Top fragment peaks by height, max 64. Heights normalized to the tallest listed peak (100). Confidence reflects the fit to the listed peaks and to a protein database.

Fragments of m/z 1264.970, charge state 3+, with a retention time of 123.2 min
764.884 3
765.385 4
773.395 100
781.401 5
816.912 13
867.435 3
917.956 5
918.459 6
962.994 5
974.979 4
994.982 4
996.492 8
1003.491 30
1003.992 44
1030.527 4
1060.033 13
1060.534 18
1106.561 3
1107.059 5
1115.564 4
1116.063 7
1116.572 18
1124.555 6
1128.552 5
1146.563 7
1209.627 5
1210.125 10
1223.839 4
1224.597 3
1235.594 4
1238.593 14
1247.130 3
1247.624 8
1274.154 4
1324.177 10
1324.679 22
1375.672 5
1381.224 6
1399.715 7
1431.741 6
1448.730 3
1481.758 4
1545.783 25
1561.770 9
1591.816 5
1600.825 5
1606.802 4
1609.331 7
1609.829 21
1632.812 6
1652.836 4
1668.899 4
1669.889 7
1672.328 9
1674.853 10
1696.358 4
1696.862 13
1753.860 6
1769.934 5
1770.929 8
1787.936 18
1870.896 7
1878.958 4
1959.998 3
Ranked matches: {"SQSVSSPSATTLTQSVLLGNTTSPPLNQSQAQMYLR": "confident"}
PTMs: none
Formula: C160H266N46O58S
Theoretical neutral mass: 3791.9000 Da
Backbone bonds with an ion: 19 of 35
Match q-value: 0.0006
Protein: Polyhomeotic-like protein 1 (Phc1, Q64028)
Measured neutral mass: 3791.888 Da
Order not shown by the fragments: S1-V4, P7-A9, T10-L12, T13-Q14, S15-V16, P25-L26, S29-Q30, A31-R36
Assigned peaks: 781.401 -> y(6) | 996.492 -> y(8) | 1124.555 -> y(9) | 1238.593 -> y(10) | 1448.730 -> y(12) | 1545.783 -> y(13) | 773.395 -> y(13)²⁺ | 1632.812 -> y(14) | 816.912 -> y(14)²⁺ | 867.435 -> y(15)²⁺ | 917.956 -> y(16)²⁺ | 974.979 -> y(17)²⁺ | 1003.491 -> y(18)²⁺ | 1060.033 -> y(19)²⁺ | 1116.572 -> y(20)²⁺ | 1209.627 -> y(22)²⁺ | 1324.177 -> y(24)²⁺ | 1481.758 -> y(27)²⁺ | 1609.331 -> y(30)²⁺ | 1652.836 -> y(31)²⁺ | 1696.358 -> y(32)²⁺ | 1146.563 -> b(12) | 1375.672 -> b(14) | 1561.770 -> b(16) | 1674.853 -> b(17) | 1787.936 -> b(18) | 764.884 -> y(13)-NH3²⁺ | 994.982 -> y(18)-NH3²⁺ | 1600.825 -> y(30)-NH3²⁺ | 1128.552 -> b(12)-H2O | 1769.934 -> b(18)-H2O | 765.385 -> y(13)-NH3²⁺ iso1 | 918.459 -> y(16)²⁺ iso1 | 1003.992 -> y(18)²⁺ iso1 | 1060.534 -> y(19)²⁺ iso1 | 1210.125 -> y(22)²⁺ iso1 | 1324.679 -> y(24)²⁺ iso1 | 1609.829 -> y(30)²⁺ iso1 | 1696.862 -> y(32)²⁺ iso1 | 1770.929 -> b(18)-H2O iso1

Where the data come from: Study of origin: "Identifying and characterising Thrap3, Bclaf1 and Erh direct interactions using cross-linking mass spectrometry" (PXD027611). Organism of origin: Mus musculus. Protein digestion was performed with trypsin. Mass spectrometer: Orbitrap Fusion Lumos. Fragmentation method: CID.